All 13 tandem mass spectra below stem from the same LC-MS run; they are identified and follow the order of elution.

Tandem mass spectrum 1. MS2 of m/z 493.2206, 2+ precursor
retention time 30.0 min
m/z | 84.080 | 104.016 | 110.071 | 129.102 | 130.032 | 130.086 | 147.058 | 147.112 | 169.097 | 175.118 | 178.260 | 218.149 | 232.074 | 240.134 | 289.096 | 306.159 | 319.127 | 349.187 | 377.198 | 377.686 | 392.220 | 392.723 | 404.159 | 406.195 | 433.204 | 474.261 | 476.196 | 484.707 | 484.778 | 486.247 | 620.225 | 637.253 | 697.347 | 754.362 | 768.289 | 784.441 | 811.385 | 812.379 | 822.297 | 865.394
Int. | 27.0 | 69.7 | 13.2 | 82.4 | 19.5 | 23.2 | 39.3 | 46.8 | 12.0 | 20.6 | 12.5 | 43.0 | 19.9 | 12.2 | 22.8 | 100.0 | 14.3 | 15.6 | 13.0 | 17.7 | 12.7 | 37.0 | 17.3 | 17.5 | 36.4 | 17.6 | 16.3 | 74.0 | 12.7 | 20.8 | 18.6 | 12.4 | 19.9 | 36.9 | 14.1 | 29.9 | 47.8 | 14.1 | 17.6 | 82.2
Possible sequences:
- C[+71.0371]GGPNHMAK 0.90
Labelled peaks: 84.080 = imm(K-NH3), 110.071 = imm(H), 129.102 = y1-H2O, 130.086 = y1-NH3, 147.058 = a1, 147.112 = y1, 218.149 = y2, 232.074 = b2, 289.096 = b3, 319.127 = b6^2, 349.187 = y3, 377.686 = y7^2, 406.195 = y8^2, 484.707 = prec-NH3^2, 486.247 = y4, 620.225 = b6-NH3, 637.253 = b6, 697.347 = y6, 754.362 = y7, 768.289 = b7, 811.385 = y8, 822.297 = b8-NH3

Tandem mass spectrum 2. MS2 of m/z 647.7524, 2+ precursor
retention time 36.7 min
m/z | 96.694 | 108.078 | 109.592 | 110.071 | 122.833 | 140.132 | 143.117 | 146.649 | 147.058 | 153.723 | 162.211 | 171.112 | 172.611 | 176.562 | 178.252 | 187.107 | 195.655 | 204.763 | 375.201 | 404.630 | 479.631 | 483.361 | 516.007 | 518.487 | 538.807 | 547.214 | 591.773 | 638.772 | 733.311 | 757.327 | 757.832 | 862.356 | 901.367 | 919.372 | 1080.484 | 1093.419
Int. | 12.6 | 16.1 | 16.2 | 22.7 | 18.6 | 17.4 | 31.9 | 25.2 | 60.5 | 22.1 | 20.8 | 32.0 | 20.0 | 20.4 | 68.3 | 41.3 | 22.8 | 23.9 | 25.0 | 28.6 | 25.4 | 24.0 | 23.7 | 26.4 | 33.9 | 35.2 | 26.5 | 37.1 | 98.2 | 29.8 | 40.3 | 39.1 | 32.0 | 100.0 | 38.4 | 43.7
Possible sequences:
- SNC[+71.0371]GEGGEDAER 0.90
Labelled peaks: 375.201 = y3, 547.214 = y10^2, 733.311 = y7, 862.356 = y8, 901.367 = y9-H2O, 919.372 = y9, 1093.419 = y10

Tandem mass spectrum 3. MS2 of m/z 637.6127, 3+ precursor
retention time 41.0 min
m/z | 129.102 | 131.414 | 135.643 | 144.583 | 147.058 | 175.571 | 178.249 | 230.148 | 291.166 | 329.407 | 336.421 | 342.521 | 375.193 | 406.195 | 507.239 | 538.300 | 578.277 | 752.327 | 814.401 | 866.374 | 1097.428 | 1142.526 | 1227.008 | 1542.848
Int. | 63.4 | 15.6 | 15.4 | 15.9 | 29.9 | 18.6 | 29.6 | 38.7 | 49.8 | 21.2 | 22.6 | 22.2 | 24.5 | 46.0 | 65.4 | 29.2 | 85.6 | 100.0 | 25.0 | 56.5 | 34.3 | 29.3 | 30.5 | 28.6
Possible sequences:
- KTPTQEEGC[+71.0371]NC[+71.0371]ATDSGK 0.90
Labelled peaks: 129.102 = y1-H2O, 230.148 = b2, 291.166 = y3, 406.195 = y4, 507.239 = y5, 538.300 = b5-H2O, 578.277 = y6, 752.327 = y7, 814.401 = b7, 866.374 = y8, 1097.428 = y10

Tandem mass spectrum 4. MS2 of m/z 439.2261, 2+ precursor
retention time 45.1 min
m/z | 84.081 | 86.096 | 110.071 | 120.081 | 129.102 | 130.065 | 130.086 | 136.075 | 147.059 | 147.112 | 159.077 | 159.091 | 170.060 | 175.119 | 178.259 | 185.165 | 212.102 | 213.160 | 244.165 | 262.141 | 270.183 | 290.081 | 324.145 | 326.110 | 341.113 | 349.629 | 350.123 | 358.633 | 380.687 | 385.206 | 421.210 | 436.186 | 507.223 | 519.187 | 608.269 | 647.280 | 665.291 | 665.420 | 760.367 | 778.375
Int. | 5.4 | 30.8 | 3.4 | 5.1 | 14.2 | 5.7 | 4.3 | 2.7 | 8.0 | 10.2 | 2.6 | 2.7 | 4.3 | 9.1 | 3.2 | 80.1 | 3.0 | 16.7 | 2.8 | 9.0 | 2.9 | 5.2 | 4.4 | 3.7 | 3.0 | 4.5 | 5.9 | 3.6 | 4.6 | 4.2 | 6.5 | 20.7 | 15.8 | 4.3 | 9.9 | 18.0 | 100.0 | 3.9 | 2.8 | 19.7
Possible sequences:
- VLGTAC[+71.0371]DK 0.90
Labelled peaks: 84.081 = imm(K-NH3), 86.096 = imm(L/I), 129.102 = y1-H2O, 130.086 = y1-NH3, 147.112 = y1, 159.077 = internal GT, 185.165 = a2, 213.160 = b2, 262.141 = y2, 270.183 = b3, 290.081 = internal C[+71.0371]D, 324.145 = y6-H2O^2, 380.687 = y7-H2O^2, 436.186 = y3, 507.223 = y4, 608.269 = y5, 647.280 = y6-H2O, 665.291 = y6, 760.367 = y7-H2O, 778.375 = y7

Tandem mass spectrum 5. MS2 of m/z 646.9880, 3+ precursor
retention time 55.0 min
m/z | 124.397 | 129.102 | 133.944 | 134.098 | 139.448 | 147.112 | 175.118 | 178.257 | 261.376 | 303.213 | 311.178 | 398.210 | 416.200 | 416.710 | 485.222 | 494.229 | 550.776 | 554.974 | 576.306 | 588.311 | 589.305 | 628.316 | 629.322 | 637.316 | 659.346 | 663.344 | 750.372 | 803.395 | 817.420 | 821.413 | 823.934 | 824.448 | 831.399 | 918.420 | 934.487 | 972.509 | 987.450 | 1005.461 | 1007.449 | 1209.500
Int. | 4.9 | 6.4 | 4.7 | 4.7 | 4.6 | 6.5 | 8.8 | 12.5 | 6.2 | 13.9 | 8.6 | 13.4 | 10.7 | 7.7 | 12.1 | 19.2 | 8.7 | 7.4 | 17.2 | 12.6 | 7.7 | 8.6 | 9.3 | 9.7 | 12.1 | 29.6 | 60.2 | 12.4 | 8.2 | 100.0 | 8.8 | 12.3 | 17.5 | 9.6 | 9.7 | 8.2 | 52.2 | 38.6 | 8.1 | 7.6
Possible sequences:
- RVSGSTAGDSSIASSSSNLR 0.99
Labelled peaks: 175.118 = y1, 416.200 = b9^2, 494.229 = b11-H2O^2, 550.776 = b12-H2O^2, 576.306 = y5, 588.311 = b6, 659.346 = b7, 663.344 = y6, 750.372 = y7, 803.395 = y8-H2O, 821.413 = y8, 831.399 = b9, 918.420 = b10, 934.487 = y9, 987.450 = b11-H2O, 1005.461 = b11

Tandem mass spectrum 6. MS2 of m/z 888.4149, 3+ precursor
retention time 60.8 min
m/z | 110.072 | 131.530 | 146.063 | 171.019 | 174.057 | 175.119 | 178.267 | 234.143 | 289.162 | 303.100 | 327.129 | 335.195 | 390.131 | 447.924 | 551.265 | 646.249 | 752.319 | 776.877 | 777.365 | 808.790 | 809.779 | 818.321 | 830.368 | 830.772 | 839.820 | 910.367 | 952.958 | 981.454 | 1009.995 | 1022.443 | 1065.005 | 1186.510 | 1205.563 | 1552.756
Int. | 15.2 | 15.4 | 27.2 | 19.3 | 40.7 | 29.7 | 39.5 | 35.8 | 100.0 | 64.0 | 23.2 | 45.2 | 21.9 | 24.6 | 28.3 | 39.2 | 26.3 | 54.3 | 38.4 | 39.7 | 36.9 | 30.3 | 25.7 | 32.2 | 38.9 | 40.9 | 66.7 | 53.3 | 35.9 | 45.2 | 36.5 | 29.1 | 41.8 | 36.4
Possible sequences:
- [+42.0106]-MESQQLSQHPHISHGSAC[+71.0371]ASVTSK 0.90
Labelled peaks: 110.072 = imm(H), 146.063 = a1, 174.057 = b1, 234.143 = y2, 303.100 = b2, 335.195 = y3, 390.131 = b3, 646.249 = b5, 776.877 = y15^2, 952.958 = y18^2, 981.454 = y10, 1065.005 = y20-NH3^2, 1205.563 = y12, 1552.756 = y15

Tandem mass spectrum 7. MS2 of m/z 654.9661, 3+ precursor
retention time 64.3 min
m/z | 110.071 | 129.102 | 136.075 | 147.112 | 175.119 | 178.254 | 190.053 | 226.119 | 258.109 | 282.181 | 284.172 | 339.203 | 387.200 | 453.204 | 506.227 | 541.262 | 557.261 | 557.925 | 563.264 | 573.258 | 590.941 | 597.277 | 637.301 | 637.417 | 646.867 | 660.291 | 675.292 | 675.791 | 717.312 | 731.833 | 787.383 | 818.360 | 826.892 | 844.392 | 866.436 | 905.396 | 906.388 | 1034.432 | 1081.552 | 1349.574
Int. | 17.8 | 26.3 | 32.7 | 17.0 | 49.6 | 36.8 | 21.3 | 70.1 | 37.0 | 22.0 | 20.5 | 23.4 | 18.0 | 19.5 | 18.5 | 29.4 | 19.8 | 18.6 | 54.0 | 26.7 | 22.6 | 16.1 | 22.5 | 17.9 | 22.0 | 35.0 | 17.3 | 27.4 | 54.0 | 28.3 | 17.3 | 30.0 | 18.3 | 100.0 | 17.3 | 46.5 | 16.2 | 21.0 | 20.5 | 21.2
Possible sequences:
- SSTPQISDIESTGSGGM[+15.9949]HR 0.99
Labelled peaks: 110.071 = imm(H), 175.119 = y1, 226.119 = internal PQ, 258.109 = b3-H2O, 339.203 = internal PQI, 453.204 = y9^2, 541.262 = internal PQISD, 563.264 = y16^3, 573.258 = y5, 660.291 = y6, 675.292 = y13^2, 675.791 = y13^2 M+1, 717.312 = y7, 731.833 = y14^2, 818.360 = y8, 844.392 = y16^2, 905.396 = y9, 1034.432 = y10, 1349.574 = y13

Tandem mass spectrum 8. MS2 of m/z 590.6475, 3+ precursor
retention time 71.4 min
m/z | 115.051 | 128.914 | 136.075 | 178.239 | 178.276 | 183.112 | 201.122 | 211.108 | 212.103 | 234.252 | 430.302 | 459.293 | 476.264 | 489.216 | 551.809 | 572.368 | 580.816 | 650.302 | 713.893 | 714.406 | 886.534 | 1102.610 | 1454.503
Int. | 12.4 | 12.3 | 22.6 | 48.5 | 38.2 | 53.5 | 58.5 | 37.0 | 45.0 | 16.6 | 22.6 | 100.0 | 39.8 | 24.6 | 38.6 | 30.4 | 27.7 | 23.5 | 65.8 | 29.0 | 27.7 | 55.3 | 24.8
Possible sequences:
- EVDPNISESNILPSKK 0.90
Labelled peaks: 201.122 = a2, 211.108 = b2-H2O, 212.103 = internal PN, 459.293 = y4, 476.264 = y13^3, 551.809 = y10^2, 713.893 = y13^2, 886.534 = y8, 1102.610 = y10

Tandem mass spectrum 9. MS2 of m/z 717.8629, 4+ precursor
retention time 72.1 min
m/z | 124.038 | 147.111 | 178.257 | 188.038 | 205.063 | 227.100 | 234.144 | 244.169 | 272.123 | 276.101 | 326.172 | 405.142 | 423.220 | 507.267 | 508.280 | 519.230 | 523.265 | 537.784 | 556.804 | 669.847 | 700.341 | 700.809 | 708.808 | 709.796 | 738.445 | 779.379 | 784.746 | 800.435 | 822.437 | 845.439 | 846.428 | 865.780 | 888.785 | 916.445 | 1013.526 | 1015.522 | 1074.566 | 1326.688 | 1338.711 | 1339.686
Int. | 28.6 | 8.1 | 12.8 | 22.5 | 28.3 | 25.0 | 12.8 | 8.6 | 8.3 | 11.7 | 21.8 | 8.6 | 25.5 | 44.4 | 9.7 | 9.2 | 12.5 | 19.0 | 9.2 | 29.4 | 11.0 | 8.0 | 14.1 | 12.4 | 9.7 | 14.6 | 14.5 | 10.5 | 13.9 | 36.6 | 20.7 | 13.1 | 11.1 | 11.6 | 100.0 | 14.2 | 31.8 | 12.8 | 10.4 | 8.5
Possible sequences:
- GM[+15.9949]AELNVQESKVEVPEVPAPTKNEEK 0.90
Labelled peaks: 147.111 = y1, 205.063 = b2, 227.100 = internal PE, 276.101 = b3, 326.172 = internal EVP, 405.142 = b4, 423.220 = y7^2, 507.267 = y9^2, 556.804 = y10^2, 669.847 = y12^2, 845.439 = y7, 888.785 = y24^3, 1013.526 = y9, 1338.711 = y12

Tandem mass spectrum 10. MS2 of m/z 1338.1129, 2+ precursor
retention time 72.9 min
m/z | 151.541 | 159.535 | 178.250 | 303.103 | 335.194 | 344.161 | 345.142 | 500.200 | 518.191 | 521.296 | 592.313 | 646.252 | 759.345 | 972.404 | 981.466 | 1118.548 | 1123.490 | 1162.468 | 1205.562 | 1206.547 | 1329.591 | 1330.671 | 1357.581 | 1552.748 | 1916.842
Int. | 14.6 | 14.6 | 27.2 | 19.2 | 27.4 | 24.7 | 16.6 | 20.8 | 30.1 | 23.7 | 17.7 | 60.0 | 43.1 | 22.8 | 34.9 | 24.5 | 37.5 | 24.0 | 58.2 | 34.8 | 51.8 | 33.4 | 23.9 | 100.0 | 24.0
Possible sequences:
- [+42.0106]-MESQQLSNYPHISHGSAC[+71.0371]ASVTSK 0.90
Labelled peaks: 303.103 = b2, 335.194 = y3, 344.161 = internal SQQ, 345.142 = internal ESQ, 518.191 = b4, 521.296 = y5, 646.252 = b5, 759.345 = b6, 981.466 = y10, 1118.548 = y11, 1123.490 = b9, 1205.562 = y12, 1329.591 = prec-NH3^2, 1357.581 = b11, 1552.748 = y15

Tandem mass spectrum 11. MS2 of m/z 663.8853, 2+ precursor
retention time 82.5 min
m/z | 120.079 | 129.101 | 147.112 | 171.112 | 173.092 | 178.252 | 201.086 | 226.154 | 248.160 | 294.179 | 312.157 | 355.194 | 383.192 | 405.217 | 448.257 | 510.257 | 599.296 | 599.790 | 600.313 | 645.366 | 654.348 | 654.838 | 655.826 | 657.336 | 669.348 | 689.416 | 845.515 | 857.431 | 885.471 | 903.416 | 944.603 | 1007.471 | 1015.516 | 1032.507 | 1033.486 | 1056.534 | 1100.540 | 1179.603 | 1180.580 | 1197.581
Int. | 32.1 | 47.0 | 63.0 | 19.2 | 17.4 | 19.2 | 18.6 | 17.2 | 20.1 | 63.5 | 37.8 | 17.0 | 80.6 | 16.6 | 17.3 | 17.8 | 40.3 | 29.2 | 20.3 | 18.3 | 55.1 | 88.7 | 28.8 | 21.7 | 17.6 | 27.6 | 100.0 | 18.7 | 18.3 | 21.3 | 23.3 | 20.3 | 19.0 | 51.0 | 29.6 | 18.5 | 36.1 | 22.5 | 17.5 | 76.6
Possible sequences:
- [-17.0265]-QTVAVGVIKSVDK 0.90
Labelled peaks: 129.101 = y1-H2O, 147.112 = y1, 312.157 = b3, 383.192 = b4, 689.416 = y6, 845.515 = y8

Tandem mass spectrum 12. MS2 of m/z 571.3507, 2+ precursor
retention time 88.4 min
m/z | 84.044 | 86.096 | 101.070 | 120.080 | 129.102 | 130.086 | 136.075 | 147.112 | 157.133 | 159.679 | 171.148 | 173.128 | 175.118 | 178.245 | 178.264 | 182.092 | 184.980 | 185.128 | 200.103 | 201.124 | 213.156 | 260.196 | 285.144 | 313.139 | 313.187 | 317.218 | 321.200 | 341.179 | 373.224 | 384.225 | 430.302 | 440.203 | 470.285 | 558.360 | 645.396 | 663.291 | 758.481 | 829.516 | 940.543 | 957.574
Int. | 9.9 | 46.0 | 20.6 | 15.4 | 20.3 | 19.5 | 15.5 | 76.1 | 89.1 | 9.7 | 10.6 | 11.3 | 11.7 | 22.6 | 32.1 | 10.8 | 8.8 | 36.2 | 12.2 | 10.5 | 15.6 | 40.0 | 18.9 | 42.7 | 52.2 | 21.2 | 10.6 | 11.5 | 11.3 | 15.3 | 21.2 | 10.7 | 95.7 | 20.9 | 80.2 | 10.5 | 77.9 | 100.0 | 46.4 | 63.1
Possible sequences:
- AIQALSQLGIK 0.99
Labelled peaks: 84.044 = imm(Q-NH3), 86.096 = imm(L/I), 101.070 = imm(Q), 129.102 = y1-H2O, 130.086 = y1-NH3, 147.112 = y1, 157.133 = a2, 173.128 = internal LS-CO, 185.128 = b2, 200.103 = internal QA, 201.124 = internal LS, 260.196 = y2, 313.187 = b3, 317.218 = y3, 384.225 = b4, 430.302 = y4, 470.285 = y9-H2O^2, 558.360 = y5, 645.396 = y6, 758.481 = y7, 829.516 = y8, 940.543 = y9-NH3, 957.574 = y9

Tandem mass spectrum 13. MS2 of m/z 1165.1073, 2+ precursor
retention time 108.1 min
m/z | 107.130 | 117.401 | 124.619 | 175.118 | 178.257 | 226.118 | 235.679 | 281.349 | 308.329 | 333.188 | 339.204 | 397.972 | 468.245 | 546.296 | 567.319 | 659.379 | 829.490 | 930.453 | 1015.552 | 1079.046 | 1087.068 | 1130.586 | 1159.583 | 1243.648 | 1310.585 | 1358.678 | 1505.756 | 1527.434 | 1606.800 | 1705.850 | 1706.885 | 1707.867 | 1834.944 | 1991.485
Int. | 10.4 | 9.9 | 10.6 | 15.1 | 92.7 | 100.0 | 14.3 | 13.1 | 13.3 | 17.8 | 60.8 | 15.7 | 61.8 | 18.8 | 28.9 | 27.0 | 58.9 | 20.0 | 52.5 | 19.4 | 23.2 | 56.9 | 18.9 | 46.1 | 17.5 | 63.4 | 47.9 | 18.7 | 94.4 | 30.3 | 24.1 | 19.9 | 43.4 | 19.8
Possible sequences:
- GVPQIEVTFDIDADGIINVSAR 0.99
Labelled peaks: 175.118 = y1, 226.118 = internal PQ, 333.188 = y3, 339.204 = internal PQI, 468.245 = internal PQIE, 546.296 = y5, 659.379 = y6, 829.490 = y8, 1015.552 = y10, 1087.068 = y20^2, 1130.586 = y11, 1243.648 = y12, 1358.678 = y13, 1505.756 = y14, 1606.800 = y15, 1705.850 = y16, 1834.944 = y17

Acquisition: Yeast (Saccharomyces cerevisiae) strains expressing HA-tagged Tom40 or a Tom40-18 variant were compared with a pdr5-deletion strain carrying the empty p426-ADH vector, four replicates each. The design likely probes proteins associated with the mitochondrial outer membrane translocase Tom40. Recorded for this sample: organism: Saccharomyces cerevisiae. Protein cleavage by trypsin. Precursors were fragmented using HCD.